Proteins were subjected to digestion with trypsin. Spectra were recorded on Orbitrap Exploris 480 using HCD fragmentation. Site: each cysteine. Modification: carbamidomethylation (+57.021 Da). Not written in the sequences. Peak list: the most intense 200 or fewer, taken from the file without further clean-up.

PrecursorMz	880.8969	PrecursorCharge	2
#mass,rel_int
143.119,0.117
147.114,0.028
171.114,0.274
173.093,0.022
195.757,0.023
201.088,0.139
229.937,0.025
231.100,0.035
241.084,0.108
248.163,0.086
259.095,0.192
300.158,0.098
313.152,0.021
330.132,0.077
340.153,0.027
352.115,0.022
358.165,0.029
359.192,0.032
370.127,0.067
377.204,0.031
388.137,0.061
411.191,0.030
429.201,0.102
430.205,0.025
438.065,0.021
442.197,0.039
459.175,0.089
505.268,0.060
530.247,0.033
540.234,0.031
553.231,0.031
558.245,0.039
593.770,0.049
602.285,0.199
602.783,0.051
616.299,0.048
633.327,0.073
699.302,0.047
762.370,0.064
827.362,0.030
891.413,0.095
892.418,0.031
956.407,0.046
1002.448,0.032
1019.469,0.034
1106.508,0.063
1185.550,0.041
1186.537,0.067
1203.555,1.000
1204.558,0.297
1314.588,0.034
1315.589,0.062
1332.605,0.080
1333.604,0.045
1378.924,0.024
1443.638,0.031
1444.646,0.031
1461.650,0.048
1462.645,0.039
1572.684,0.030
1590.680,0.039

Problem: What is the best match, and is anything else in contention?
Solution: {"VAEEEPSQEEQQETK": 0.99}

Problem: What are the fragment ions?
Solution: 143.119 a2, 147.114 y1, 171.114 b2, 173.093 internal AE-CO, 201.088 internal AE, 231.100 internal ET, 241.084 internal EE-H2O, 248.163 y2, 259.095 internal EE, 300.158 b3, 313.152 internal PSQ, 330.132 internal AEE, 359.192 y3-H2O, 370.127 internal EEE-H2O, 377.204 y3, 388.137 internal EEE, 411.191 b4-H2O, 429.201 b4, 430.205 b4 isotope, 442.197 internal EPSQ, 459.175 internal AEEE, 505.268 y4, 530.247 a5, 540.234 b5-H2O, 558.245 b5, 593.770 y10-NH3 2+, 602.285 y10 2+, 602.783 y10 2+ isotope, 616.299 y5-NH3, 633.327 y5, 699.302 internal PSQEEQ, 762.370 y6, 891.413 y7, 892.418 y7 isotope, 1002.448 y8-NH3, 1019.469 y8, 1106.508 y9, 1185.550 y10-H2O, 1186.537 y10-NH3, 1203.555 y10, 1204.558 y10 isotope, 1314.588 y11-H2O, 1315.589 y11-NH3, 1332.605 y11, 1333.604 y11 isotope, 1443.638 y12-H2O, 1444.646 y12-H2O isotope, 1461.650 y12, 1462.645 y12 isotope, 1572.684 y13-H2O, 1590.680 y13

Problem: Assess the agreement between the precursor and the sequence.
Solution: The m/z should be 880.8947 in theory, so the error is +2.5 ppm.